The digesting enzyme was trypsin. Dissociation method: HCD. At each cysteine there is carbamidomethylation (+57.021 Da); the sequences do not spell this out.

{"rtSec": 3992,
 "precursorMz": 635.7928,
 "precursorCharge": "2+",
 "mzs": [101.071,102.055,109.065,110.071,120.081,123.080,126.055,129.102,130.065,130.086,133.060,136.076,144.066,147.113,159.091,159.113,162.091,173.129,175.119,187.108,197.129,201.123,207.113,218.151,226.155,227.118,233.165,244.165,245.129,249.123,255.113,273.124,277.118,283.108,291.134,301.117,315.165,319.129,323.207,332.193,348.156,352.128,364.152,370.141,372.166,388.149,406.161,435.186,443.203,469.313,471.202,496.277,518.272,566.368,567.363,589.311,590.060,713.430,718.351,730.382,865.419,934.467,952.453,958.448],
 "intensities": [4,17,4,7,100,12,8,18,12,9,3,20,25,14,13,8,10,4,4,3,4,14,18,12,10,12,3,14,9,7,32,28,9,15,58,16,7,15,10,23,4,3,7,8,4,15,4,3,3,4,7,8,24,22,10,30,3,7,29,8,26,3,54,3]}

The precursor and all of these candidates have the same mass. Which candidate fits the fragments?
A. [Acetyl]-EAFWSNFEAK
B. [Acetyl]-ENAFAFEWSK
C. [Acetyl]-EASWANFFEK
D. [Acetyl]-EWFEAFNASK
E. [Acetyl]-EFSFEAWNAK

E; [Acetyl]-EFSFEAWNAK. Matches among the b and y ions: 2 for A, 1 for B, 1 for C, 1 for D and 10 for E.

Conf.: 99%
Matched peaks:
147.11 → y1
218.15 → y2
332.19 → y3
518.27 → y4
589.31 → y5
718.35 → y6
865.42 → y7
952.45 → y8
319.13 → b2
406.16 → b3
129.10 → y1-18
130.09 → y1-17
201.12 → y2-17
315.17 → y3-17
301.12 → b2-18
388.15 → b3-18
144.07 → a1
291.13 → a2
249.12 → internal FE-28
277.12 → internal FE
348.16 → internal FEA
364.15 → internal SFE
372.17 → internal AWN
435.19 → internal SFEA
443.20 → internal AWNA
102.06 → Imm-E
120.08 → Imm-F
159.09 → Imm-W